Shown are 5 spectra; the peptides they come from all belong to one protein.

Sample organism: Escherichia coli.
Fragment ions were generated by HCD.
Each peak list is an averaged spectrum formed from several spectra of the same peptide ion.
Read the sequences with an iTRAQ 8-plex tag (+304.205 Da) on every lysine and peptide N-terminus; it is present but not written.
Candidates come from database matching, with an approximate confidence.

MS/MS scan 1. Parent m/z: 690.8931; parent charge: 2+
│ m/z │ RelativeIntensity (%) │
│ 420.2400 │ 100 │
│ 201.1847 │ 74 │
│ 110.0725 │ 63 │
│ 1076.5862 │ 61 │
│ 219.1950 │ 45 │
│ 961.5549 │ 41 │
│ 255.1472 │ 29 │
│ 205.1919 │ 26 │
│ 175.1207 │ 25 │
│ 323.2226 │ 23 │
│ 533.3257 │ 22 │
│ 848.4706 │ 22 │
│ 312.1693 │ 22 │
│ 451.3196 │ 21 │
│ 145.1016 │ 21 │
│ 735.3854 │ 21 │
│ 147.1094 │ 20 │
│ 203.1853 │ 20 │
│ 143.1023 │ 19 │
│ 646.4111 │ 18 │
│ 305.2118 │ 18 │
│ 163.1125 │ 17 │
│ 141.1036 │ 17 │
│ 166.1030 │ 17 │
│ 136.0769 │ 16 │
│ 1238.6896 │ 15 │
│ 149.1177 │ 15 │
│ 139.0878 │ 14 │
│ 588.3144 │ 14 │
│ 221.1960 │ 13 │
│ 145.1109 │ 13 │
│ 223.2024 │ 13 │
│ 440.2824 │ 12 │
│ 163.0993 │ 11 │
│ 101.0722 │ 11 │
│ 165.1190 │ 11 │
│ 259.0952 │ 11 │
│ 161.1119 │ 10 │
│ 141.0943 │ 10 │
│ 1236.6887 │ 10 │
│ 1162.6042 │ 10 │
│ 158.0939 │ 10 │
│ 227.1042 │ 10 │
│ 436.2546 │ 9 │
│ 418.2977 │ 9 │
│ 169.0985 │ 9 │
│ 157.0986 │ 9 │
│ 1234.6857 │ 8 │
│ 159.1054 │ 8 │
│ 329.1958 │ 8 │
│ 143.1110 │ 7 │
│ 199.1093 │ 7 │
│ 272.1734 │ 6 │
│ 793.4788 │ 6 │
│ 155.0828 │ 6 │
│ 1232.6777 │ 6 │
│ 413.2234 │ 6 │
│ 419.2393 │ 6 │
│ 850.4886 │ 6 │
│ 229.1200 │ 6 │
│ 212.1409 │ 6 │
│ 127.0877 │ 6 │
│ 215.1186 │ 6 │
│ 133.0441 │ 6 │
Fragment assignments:
* 175.1207 = y1+ +R
* 272.1734 = y2+ +P
* 329.1958 = y3+ +G
* 588.3144 = y6+ +GTT
* 735.3854 = y7+ +F
* 848.4706 = y8+ +L
* 961.5549 = y9+ +I
* 420.2400 = b1+ +D
* 533.3257 = b2+ +I
* 646.4111 = b3+ +L
* 793.4788 = b4+ +F
* 850.4886 = b5+ +G
* 158.0939 = y1-NH3+
* 255.1472 = y2-NH3+
* 312.1693 = y3-NH3+
* 413.2234 = y4-NH3+
* 305.2118 = cleaved tag
First choice: DILFGTTGPR (99%)

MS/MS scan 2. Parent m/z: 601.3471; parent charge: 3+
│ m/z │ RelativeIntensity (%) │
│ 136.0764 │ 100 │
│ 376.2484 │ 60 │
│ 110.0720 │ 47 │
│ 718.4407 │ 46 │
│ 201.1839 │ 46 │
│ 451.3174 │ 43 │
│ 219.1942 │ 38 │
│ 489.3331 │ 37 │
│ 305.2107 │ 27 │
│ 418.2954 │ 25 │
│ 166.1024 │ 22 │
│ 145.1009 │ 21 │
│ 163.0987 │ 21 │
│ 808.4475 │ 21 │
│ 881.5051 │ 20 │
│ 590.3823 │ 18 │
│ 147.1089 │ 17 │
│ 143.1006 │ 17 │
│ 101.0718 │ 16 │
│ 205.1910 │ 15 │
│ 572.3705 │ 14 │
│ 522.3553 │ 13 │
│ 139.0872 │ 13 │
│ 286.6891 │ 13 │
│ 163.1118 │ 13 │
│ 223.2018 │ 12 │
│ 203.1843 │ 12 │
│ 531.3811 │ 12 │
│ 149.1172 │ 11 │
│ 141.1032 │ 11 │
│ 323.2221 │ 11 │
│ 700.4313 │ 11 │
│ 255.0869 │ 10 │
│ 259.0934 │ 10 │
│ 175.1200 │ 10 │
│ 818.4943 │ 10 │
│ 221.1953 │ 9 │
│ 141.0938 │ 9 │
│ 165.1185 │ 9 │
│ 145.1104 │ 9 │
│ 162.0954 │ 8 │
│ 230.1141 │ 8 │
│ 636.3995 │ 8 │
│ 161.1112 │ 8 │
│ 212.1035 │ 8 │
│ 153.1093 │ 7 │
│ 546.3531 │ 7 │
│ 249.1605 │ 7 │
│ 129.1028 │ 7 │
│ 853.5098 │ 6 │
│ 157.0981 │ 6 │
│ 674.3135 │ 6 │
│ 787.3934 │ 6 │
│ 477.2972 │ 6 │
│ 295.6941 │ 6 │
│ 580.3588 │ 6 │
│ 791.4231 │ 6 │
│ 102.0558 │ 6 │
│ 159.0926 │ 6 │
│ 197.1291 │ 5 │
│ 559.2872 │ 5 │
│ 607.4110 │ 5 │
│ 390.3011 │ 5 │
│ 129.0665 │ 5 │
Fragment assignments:
* 451.3174 = y1+ +K
* 522.3553 = y2+ +A
* 636.3995 = y3+ +N
* 808.4475 = y5+ +GD
* 376.2484 = b1+ +A
* 489.3331 = b2+ +I
* 590.3823 = b3+ +T
* 718.4407 = b4+ +Q
* 881.5051 = b5+ +Y
* 791.4231 = y5-NH3+
* 572.3705 = b3-H2O+
* 700.4313 = b4-H2O+
* 853.5098 = a5+
* 101.0718 = Imm-Q
* 136.0764 = Imm-Y
* 305.2107 = cleaved tag
First choice: AITQYIGDNAK (99%)

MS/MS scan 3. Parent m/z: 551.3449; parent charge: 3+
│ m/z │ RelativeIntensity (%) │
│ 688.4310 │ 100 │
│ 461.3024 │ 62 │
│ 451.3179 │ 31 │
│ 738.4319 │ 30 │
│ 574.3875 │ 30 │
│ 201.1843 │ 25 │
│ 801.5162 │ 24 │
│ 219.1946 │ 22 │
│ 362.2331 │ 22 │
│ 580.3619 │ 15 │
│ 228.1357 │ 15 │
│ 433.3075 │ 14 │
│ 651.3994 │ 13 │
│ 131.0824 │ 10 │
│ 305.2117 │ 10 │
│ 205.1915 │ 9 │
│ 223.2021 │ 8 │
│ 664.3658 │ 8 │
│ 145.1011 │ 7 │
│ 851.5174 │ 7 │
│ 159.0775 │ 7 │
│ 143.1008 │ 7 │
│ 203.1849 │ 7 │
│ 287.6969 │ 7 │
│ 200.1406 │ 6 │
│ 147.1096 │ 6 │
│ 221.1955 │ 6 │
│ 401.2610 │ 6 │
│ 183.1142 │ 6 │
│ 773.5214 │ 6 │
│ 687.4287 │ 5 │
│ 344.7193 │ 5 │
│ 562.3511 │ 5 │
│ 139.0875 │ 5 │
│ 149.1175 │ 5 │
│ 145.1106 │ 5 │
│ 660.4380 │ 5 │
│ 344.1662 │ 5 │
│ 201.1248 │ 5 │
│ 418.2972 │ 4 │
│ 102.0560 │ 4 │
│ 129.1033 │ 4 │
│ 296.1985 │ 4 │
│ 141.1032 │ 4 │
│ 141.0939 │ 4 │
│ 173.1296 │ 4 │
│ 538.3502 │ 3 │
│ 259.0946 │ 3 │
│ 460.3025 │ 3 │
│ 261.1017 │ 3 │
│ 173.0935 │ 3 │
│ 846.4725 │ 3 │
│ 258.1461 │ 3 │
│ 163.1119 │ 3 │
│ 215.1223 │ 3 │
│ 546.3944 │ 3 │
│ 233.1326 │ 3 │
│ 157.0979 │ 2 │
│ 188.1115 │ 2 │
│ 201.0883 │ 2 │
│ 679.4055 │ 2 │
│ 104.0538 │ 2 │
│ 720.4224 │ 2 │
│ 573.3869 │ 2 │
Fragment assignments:
* 451.3179 = y1+ +K
* 580.3619 = y2+ +E
* 651.3994 = y3+ +A
* 738.4319 = y4+ +S
* 851.5174 = y5+ +L
* 362.2331 = b1+ +G
* 461.3024 = b2+ +V
* 574.3875 = b3+ +I
* 688.4310 = b4+ +N
* 801.5162 = b5+ +I
* 562.3511 = y2-H2O+
* 720.4224 = y4-H2O+
* 433.3075 = a2+
* 546.3944 = a3+
* 660.4380 = a4+
* 773.5214 = a5+
* 131.0824 = SA-CO internal
* 159.0775 = SA internal
* 173.0935 = AE-CO internal
* 173.1296 = LS-CO internal
* 183.1142 = LS-H2O internal
* 200.1406 = IN-CO internal
* 201.0883 = AE internal
* 201.1248 = LS internal
* 228.1357 = IN internal
* 102.0560 = Imm-E
* 305.2117 = cleaved tag
First choice: GVINILSAEK (99%)

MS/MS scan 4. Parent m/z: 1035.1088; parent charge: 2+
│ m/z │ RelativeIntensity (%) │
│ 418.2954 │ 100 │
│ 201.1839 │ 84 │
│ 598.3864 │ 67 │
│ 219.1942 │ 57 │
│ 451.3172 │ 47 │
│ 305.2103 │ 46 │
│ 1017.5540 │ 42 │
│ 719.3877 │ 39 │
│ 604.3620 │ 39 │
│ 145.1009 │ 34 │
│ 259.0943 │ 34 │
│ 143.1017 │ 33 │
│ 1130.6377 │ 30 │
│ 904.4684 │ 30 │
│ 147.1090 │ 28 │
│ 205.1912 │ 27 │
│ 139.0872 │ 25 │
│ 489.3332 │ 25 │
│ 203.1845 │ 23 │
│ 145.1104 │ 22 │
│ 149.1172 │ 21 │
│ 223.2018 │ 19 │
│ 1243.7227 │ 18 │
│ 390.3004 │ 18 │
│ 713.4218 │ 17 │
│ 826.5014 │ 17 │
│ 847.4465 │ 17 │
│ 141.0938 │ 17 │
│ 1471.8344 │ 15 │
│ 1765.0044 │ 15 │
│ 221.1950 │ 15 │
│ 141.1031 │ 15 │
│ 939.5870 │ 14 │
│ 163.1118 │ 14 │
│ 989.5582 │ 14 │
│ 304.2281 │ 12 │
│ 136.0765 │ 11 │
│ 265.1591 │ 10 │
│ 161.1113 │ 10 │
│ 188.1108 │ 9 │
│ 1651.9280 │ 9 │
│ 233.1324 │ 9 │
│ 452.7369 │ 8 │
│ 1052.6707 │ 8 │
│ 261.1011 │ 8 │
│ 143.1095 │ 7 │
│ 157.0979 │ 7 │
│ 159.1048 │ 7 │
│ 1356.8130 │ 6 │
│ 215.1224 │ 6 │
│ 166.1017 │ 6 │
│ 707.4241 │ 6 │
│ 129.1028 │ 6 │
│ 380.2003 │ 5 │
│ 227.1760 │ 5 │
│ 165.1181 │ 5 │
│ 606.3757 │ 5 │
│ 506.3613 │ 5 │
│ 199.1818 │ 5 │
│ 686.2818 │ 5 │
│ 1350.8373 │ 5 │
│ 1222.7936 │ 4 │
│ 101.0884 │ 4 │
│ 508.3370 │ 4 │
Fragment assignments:
* 451.3172 = y1+ +K
* 598.3864 = y2+ +F
* 713.4218 = y3+ +D
* 826.5014 = y4+ +L
* 939.5870 = y5+ +L
* 1052.6707 = y6+ +L
* 1350.8373 = y9+ +QGL
* 1651.9280 = y12+ +ADD
* 418.2954 = b1+ +I
* 489.3332 = b2+ +A
* 604.3620 = b3+ +D
* 719.3877 = b4+ +D
* 847.4465 = b5+ +Q
* 904.4684 = b6+ +G
* 1017.5540 = b7+ +L
* 1130.6377 = b8+ +L
* 1243.7227 = b9+ +L
* 1356.8130 = b10+ +L
* 1471.8344 = b11+ +D
* 390.3004 = a1+
* 989.5582 = a7+
* 199.1818 = LL-CO internal
* 227.1760 = LL internal
* 305.2103 = cleaved tag
First choice: IADDQGLLLLDFK (99%)

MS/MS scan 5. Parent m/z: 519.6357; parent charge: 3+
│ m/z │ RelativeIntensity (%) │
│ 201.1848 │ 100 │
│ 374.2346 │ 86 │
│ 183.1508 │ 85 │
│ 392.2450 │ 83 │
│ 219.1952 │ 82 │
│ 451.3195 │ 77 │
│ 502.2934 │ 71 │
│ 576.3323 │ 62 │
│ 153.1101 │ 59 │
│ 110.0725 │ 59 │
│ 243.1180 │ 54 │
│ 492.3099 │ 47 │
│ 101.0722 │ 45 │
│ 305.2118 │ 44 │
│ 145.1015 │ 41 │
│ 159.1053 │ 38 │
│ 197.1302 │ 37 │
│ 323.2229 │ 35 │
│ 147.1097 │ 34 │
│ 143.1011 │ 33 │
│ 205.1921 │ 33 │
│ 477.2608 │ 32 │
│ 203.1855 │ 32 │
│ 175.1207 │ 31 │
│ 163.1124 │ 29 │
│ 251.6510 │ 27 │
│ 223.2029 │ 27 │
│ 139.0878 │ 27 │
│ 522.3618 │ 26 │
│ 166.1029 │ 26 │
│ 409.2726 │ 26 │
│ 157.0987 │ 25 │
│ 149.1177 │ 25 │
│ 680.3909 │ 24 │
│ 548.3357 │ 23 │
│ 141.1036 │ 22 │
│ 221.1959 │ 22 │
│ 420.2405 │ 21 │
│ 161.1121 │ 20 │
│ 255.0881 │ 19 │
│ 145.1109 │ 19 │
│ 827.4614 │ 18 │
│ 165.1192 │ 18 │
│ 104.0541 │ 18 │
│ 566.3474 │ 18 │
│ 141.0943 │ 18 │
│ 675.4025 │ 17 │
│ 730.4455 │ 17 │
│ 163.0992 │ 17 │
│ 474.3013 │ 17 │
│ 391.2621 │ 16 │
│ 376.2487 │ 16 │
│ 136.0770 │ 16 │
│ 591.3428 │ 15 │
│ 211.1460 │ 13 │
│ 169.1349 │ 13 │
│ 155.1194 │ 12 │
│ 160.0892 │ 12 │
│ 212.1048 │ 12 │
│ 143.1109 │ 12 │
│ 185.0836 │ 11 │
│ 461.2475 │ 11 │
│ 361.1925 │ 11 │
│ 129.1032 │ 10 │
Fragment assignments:
* 451.3195 = y1+ +K
* 522.3618 = y2+ +A
* 420.2405 = b1+ +D
* 477.2608 = b2+ +G
* 576.3323 = b3+ +V
* 675.4025 = b4+ +V
* 392.2450 = a1+
* 548.3357 = a3+
* 101.0722 = Imm-Q
* 104.0541 = Imm-M
* 305.2118 = cleaved tag
First choice: DGVVQTMAK (95%)

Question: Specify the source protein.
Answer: Uncharacterized protein YjgR (yjgR, P39342).

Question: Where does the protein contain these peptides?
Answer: IADDQGLLLLDFK (140-152), AITQYIGDNAK (156-166), GVINILSAEK (218-227), DILFGTTGPR (454-463), DGVVQTMAK (468-476).

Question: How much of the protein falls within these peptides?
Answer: 53 out of 500 residues (11%).